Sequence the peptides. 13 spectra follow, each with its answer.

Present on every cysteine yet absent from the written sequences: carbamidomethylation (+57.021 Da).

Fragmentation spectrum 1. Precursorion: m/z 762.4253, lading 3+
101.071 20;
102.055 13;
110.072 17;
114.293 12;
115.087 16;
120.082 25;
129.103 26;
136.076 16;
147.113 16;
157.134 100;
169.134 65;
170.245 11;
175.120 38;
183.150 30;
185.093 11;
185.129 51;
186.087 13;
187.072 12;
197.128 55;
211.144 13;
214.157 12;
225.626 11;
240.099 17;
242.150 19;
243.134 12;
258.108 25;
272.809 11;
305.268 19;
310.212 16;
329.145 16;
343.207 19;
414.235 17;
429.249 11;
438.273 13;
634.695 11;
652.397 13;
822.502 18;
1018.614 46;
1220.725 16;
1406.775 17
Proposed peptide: ALEGAPVLQGETTPVAVQHIVR
Assignment confidence: high
Intensity explained: 47% | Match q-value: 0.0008 | Protein's organism: Cupriavidus necator
Fragment matches:
157.134 a2
185.129 b2
1018.614 y9
175.120 y1
258.108 int EGA
101.071 immonium Q
822.502 y7
240.099 int EGA-H2O
1406.775 y13
110.072 immonium H
310.212 int PVL
1220.725 y11
438.273 int PVLQ
102.055 immonium E
652.397 y5

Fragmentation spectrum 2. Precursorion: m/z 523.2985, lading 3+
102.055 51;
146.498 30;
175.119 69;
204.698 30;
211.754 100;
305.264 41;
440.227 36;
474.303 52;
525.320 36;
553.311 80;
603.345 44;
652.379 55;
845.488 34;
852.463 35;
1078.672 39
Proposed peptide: RDPALVAELESVLR
Assignment confidence: very high
Intensity explained: 67% | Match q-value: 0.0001 | Protein's organism: Cupriavidus necator
Fragment matches:
553.311 b5
175.119 y1
652.379 b6
474.303 y4
102.055 immonium E
603.345 y5
525.320 a5
440.227 b4
852.463 b8
845.488 y7

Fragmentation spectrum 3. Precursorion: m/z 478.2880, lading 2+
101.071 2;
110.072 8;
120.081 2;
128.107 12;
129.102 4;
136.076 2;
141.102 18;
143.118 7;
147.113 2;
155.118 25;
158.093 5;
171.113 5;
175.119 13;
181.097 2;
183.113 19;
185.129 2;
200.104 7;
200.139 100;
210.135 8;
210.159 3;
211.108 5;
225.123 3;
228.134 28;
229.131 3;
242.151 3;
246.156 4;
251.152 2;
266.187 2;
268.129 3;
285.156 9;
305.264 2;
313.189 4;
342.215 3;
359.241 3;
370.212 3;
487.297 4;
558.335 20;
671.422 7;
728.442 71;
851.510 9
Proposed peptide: NIGIAQIAR
Assignment confidence: very high
Intensity explained: 72% | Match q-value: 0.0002 | Protein's organism: Cupriavidus necator
Fragment matches:
200.139 a2
728.442 y7
228.134 b2
558.335 y5
175.119 y1
285.156 b3
671.422 y6
200.104 int AQ
143.118 int IG-CO
171.113 int IG
211.108 b2-NH3
158.093 y1-NH3
487.297 y4
313.189 int IAQ
246.156 y2
242.151 int QI
359.241 y3
342.215 y3-NH3
268.129 b3-NH3
229.131 y2-NH3
370.212 int GIAQ
101.071 immonium Q
185.129 int IA

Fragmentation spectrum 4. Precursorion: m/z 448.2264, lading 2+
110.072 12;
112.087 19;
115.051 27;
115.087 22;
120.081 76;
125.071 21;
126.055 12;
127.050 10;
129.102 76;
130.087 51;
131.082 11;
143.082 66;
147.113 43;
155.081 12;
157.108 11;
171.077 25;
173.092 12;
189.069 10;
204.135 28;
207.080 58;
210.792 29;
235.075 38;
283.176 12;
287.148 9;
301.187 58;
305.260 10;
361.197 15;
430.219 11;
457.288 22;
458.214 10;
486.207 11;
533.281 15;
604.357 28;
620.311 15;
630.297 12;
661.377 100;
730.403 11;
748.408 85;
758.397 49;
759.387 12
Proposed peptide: M[Oxidation]SGFRPGK
Assignment confidence: very high
Intensity explained: 66% | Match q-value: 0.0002 | Protein's organism: Cupriavidus necator
Fragment matches:
661.377 y6
748.408 y7
120.081 immonium F
129.102 y1-H2O
207.080 a2
301.187 y3
130.087 y1-NH3
147.113 y1
235.075 b2
604.357 y5
204.135 y2
171.077 b2-CH4SO
457.288 y4
112.087 immonium R-NH3
361.197 int GFR
283.176 y3-H2O
155.081 int PG
730.403 y7-H2O

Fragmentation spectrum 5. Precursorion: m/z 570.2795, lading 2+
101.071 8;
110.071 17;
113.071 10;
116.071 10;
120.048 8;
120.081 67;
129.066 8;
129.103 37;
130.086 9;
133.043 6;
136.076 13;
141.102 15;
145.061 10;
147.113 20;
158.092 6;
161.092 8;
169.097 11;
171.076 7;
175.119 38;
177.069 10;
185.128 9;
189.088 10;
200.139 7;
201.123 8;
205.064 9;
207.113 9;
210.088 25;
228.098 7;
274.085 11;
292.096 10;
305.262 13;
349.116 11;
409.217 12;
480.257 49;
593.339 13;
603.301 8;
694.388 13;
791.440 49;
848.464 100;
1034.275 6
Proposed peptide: GSM[Oxidation]GPTIASFR
Assignment confidence: very high
Intensity explained: 61% | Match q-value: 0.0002 | Protein's organism: Cupriavidus necator
Fragment matches:
848.464 y8
120.081 immonium F
480.257 y4
791.440 y7
175.119 y1
593.339 y5
694.388 y6
409.217 y3
274.085 b3-H2O
349.116 b4
145.061 b2
177.069 int M[Oxidation]G-CO
292.096 b3
205.064 int M[Oxidation]G
185.128 int IA
228.098 b3-CH4SO
158.092 y1-NH3

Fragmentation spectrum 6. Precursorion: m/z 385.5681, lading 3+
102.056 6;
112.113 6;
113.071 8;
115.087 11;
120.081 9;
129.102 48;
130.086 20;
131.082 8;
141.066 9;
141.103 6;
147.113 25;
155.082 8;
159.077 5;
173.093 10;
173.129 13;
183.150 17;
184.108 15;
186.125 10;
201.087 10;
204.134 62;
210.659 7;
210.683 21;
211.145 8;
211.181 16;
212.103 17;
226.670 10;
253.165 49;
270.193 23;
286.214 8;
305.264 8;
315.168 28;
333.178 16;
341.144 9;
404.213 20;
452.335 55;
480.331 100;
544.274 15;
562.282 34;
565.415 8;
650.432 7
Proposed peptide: LRPLLGTAEGK
Assignment confidence: very high
Intensity explained: 78% | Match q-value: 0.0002 | Protein's organism: Cupriavidus necator
Fragment matches:
480.331 b4
204.134 y2
452.335 a4
253.165 b2-NH3
129.102 y1-H2O
562.282 y6
315.168 y3-H2O
147.113 y1
270.193 b2
404.213 y4
130.086 y1-NH3
183.150 int PL-CO
333.178 y3
544.274 y6-H2O
186.125 y2-H2O
201.087 int AE
173.093 int TA
141.066 int GT-H2O
131.082 int GT-CO
211.145 int PL
155.082 int TA-H2O
650.432 b6
102.056 immonium E
159.077 int GT

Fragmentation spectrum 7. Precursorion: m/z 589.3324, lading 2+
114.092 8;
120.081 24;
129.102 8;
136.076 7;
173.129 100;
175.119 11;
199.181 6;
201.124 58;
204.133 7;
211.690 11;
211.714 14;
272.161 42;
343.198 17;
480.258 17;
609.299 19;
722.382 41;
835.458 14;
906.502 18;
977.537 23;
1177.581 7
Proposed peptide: SLAALLEASFR
Assignment confidence: very high
Intensity explained: 85% | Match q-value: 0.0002 | Protein's organism: Cupriavidus necator
Fragment matches:
173.129 a2
201.124 b2
272.161 b3
722.382 y6
120.081 immonium F
977.537 y9
609.299 y5
906.502 y8
480.258 y4
343.198 b4
835.458 y7
175.119 y1

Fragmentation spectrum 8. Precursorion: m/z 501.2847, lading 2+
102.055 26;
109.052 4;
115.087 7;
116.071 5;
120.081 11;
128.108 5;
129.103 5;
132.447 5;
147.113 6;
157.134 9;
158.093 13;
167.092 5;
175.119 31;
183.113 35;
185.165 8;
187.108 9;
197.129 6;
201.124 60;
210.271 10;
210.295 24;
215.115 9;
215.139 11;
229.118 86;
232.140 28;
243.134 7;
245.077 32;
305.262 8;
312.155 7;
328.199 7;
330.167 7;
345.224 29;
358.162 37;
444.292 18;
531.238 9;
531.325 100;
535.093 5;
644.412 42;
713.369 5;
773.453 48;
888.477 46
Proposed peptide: LDELSVLGR
Assignment confidence: very high
Intensity explained: 78% | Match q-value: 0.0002 | Protein's organism: Cupriavidus necator
Fragment matches:
531.325 y5
229.118 b2
201.124 a2
773.453 y7
888.477 y8
644.412 y6
358.162 b3
245.077 int DE
175.119 y1
345.224 y3
232.140 y2
102.055 immonium E
444.292 y4
158.093 y1-NH3
215.139 int EL-CO
215.115 y2-NH3
187.108 int SV
328.199 y3-NH3
243.134 int EL
330.167 a3

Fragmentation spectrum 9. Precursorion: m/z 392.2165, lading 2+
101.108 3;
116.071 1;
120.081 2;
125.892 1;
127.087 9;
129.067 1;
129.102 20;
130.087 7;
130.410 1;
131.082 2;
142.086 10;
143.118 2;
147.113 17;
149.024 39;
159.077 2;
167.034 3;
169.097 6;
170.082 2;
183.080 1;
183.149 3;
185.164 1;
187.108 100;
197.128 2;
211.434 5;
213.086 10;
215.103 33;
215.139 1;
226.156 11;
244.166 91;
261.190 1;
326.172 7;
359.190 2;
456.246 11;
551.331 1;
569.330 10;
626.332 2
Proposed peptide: DVLPDPK
Assignment confidence: very high
Intensity explained: 76% | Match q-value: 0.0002 | Protein's organism: Cupriavidus necator
Fragment matches:
187.108 a2
244.166 y2
215.103 b2
129.102 y1-H2O
147.113 y1
226.156 y2-H2O
456.246 y4
569.330 y5
213.086 int PD
130.087 y1-NH3
326.172 int LPD
101.108 immonium K
359.190 y3

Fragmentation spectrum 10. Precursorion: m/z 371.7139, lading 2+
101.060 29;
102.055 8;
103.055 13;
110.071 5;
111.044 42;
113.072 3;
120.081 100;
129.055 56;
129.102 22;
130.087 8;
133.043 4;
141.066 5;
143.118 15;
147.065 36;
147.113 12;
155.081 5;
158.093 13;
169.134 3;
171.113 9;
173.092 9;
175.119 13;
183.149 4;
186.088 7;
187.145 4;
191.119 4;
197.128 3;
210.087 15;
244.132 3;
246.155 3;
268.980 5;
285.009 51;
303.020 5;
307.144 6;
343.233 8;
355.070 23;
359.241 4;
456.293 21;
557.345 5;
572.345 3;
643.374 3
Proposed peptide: NATPIAR
Assignment confidence: high
Intensity explained: 11% | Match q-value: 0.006 | Protein's organism: Cupriavidus necator
Fragment matches:
456.293 y4
158.093 a2
175.119 y1
186.088 b2
557.345 y5
359.241 y3
246.155 y2

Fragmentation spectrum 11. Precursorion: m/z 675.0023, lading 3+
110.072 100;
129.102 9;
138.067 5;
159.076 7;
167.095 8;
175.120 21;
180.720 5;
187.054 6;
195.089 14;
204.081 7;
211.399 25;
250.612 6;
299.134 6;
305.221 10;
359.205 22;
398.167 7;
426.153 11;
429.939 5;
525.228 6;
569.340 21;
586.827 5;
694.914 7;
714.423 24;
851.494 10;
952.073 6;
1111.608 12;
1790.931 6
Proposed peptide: CAGHVSAASAPYHGIINAAR
Assignment confidence: high
Intensity explained: 59% | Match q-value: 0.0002 | Protein's organism: Cupriavidus necator
Fragment matches:
110.072 immonium H
714.423 y7
175.120 y1
195.089 int GH
1111.608 y10
426.153 b4
851.494 y8
167.095 int GH-CO
204.081 a2
159.076 int SA
525.228 b5

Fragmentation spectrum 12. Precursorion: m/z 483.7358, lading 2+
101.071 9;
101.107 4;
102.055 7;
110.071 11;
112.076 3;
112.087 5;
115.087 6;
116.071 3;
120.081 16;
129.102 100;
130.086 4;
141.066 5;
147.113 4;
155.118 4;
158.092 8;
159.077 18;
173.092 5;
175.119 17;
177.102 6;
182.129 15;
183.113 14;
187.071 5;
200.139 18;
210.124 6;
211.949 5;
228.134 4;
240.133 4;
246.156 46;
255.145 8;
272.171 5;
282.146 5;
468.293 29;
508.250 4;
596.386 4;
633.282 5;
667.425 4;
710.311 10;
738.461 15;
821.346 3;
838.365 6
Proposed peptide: KQSDFDAR
Assignment confidence: very high
Intensity explained: 29% | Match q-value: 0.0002 | Protein's organism: Cupriavidus necator
Fragment matches:
246.156 y2
175.119 y1
120.081 immonium F
710.311 y6
101.071 immonium Q
158.092 y1-NH3
838.365 y7
112.087 immonium R-NH3
101.107 a1
508.250 y4
240.133 b2-NH3
821.346 y7-NH3

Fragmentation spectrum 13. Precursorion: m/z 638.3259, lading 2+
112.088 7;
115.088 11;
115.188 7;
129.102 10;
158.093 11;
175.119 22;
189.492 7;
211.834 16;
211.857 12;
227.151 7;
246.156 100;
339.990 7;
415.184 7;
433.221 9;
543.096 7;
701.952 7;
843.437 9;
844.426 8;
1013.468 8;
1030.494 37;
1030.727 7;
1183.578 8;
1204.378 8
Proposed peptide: RFEPNLSADAR
Assignment confidence: high
Intensity explained: 63% | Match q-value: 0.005 | Protein's organism: Cupriavidus necator
Fragment matches:
246.156 y2
1030.494 b9
175.119 y1
158.093 y1-NH3
433.221 b3
843.437 y8
844.426 b7
1013.468 b9-NH3
112.088 immonium R-NH3

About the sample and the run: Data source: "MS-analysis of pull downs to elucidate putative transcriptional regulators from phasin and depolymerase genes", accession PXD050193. The analysed material came from Cupriavidus necator H16. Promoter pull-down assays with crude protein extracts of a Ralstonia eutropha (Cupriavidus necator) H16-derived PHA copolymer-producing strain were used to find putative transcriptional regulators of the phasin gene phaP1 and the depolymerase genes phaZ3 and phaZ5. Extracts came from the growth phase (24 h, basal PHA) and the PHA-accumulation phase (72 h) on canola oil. The protease here was trypsin. Which instrument? Q Exactive HF. The peak lists were processed by MaxQuant, which moves fragments of known charge to their 1+ m/z.